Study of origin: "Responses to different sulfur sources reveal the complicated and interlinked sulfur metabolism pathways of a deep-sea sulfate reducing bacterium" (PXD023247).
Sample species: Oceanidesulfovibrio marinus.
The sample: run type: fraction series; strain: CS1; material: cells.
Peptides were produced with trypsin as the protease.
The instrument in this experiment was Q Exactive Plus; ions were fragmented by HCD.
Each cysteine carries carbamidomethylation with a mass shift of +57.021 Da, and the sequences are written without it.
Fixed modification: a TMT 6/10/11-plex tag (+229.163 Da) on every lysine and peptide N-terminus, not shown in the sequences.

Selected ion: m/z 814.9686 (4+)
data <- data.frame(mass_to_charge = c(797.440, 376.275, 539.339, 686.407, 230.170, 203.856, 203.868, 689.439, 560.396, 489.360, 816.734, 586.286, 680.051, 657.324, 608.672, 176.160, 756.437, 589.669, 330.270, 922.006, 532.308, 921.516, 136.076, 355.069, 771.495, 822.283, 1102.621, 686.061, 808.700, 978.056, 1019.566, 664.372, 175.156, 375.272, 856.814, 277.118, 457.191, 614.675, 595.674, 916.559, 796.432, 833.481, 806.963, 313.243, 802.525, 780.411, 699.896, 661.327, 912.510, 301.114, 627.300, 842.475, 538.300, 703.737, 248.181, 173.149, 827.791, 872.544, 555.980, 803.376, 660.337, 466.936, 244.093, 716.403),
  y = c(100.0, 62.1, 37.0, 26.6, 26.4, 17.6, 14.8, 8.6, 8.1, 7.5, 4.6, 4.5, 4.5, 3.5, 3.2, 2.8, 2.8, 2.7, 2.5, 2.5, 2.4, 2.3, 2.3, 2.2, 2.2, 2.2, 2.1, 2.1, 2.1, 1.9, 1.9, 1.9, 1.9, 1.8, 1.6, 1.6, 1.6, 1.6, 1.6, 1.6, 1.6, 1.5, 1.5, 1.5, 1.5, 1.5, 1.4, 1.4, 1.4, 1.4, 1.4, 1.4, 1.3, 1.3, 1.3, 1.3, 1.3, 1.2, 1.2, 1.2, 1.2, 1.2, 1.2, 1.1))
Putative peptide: KDM[+15.9949]LHLDALTATGLTVGENLEALK
Estimated confidence: confident, 99%
Formula: C135[13C]12H249N32[15N]3O44S
Error: +2.9 ppm
Backbone bonds with an ion: 16 of 23
Protein: Dihydroxy-acid dehydratase (ilvD, A0A6P1ZKK4)
Protein's organism: Oceanidesulfovibrio marinus
Identified fragments:
230.170,whole tag
301.114,int(GEN)
376.275,y1+
466.936,b8+++
489.360,y2+
538.300,b10+++
560.396,y3+
595.674,b12+++
614.675,b13+++
664.372,b7++
686.061,b15+++
689.439,y4+
699.896,b8++
756.437,b9++
802.525,y5+
806.963,b10++
833.481,b11-H2O++
842.475,b11++
856.814,b20+++
912.510,b13-H2O++
916.559,y6+
921.516,b13++
978.056,b14++
1019.566,b15-H2O++
1102.621,y8+